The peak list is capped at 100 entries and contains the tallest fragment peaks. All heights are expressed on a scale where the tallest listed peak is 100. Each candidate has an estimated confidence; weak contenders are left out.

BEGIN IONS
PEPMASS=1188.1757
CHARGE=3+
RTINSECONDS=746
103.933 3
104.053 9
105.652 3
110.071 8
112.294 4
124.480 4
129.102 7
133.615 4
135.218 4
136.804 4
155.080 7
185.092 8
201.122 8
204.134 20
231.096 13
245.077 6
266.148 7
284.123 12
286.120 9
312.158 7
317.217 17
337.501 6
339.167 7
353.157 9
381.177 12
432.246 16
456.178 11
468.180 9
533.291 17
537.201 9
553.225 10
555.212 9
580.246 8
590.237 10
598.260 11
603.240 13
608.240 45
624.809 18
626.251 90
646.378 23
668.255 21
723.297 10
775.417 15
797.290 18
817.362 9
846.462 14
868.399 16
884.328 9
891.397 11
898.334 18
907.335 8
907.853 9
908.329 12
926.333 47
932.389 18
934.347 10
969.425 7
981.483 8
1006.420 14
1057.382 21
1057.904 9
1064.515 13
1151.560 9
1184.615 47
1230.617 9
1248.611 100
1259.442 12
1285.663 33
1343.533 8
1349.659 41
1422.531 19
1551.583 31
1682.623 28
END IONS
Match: GADHSSAPPADGDDEEMMATEVTPSAM[Oxidation]AELTDLGK
Probability correct: 0.99
Modified residues: oxidation on M27 | Chemical formula: C144H228N38O61S3 | Calculated monoisotopic mass: 3561.5069 Da | Cleavages seen: 22 of 34 | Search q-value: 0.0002 | Order not shown by the fragments: G1-S5, P9-A10, G12-E15, A19-E21, A26-M27, G34-K35
Ions assigned: 204.134 (y2); 317.217 (y3); 432.246 (y4); 533.291 (y5); 646.378 (y6); 775.417 (y7); 846.462 (y8); 1064.515 (y10); 1151.560 (y11); 1248.611 (y12); 624.809 (y12²⁺); 1349.659 (y13); 468.180 (b5); 555.212 (b6); 626.251 (b7); 723.297 (b8); 891.397 (b10); 1006.420 (b11); 1422.531 (b15); 1551.583 (b16); 1682.623 (b17); 907.335 (b18²⁺); 1057.904 (b21²⁺); 129.102 (y1-H2O); 1184.615 (y12-CH4SO); 1230.617 (y12-H2O); 1285.663 (y13-CH4SO); 537.201 (b6-H2O); 608.240 (b7-H2O); 898.334 (b18-H2O²⁺); 598.260 (a7); 185.092 (internal-PS); 201.122 (internal-VT); 231.096 (internal-TE); 245.077 (internal-DE); 266.148 (internal-APP); 284.123 (internal-PAD); 381.177 (internal-PPAD); 553.225 (internal-PPADGD); 603.240 (internal-PSAM[Oxidation]AE); 104.053 (immonium M); 110.071 (immonium H)

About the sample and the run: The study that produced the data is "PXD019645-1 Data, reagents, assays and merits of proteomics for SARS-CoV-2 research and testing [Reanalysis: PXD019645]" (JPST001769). For digestion, trypsin was used. Spectrometer: Orbitrap Fusion Lumos.